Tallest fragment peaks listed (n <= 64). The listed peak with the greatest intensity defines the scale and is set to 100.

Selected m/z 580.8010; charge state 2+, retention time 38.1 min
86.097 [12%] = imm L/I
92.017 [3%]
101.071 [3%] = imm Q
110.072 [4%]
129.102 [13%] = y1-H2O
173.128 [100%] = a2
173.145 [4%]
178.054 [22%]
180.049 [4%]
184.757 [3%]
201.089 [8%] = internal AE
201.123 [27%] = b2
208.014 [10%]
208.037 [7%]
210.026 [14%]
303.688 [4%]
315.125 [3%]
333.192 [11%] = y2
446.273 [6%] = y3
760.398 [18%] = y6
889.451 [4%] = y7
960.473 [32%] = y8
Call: TVAEAQDLWK, probability 99%
Monoisotopic mass: 1159.5873 Da | Taxon: Amycolatopsis mediterranei

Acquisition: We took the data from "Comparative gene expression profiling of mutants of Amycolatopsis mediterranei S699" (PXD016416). Taxonomy: Amycolatopsis mediterranei S699. The enzyme used for digestion was trypsin. Acquired on Q Exactive.